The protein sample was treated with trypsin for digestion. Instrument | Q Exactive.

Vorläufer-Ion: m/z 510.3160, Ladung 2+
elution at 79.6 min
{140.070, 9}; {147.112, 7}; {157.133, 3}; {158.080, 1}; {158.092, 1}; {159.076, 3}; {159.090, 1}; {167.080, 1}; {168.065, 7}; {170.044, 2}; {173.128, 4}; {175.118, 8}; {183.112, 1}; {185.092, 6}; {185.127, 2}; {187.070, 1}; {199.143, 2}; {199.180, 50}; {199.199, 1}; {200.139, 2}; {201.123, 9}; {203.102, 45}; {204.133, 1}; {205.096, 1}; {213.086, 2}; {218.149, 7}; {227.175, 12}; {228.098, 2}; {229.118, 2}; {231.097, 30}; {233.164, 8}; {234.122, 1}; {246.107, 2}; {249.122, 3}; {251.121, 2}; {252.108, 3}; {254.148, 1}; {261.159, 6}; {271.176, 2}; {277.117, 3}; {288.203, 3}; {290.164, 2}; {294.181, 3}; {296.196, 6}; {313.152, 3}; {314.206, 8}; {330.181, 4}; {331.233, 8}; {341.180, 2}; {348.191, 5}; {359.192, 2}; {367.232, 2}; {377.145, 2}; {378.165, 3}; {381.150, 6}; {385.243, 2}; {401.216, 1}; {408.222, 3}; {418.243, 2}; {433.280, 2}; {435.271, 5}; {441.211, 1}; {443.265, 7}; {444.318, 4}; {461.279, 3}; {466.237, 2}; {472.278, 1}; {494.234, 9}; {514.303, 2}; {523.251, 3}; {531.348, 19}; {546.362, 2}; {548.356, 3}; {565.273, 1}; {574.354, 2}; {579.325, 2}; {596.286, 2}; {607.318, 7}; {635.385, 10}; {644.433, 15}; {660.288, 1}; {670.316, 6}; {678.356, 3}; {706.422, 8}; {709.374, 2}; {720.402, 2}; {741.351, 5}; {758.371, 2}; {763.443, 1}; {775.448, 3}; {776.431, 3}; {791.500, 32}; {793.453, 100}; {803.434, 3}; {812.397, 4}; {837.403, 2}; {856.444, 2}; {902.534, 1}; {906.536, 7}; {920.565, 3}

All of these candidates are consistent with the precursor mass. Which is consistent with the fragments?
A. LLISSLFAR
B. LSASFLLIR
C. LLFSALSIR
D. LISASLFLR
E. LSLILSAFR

Option D, LISASLFLR.

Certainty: very high, 99%
Fragment assignments: 158.09: y1-NH3 | 175.12: y1 | 199.18: a2 | 227.18: b2 | 228.10: int(SAS-H2O) | 246.11: int(SAS) | 271.18: y2-NH3 | 288.20: y2 | 296.20: b3-H2O | 314.21: b3 | 330.18: int(SLF-H2O) | 348.19: int(SLF) | 359.19: int(ISAS) | 367.23: b4-H2O | 385.24: b4 | 418.24: y3-NH3 | 435.27: y3 | 472.28: b5 | 548.36: y4 | 635.39: y5 | 706.42: y6 | 775.45: y7-H2O | 776.43: y7-NH3 | 793.45: y7 | 906.54: y8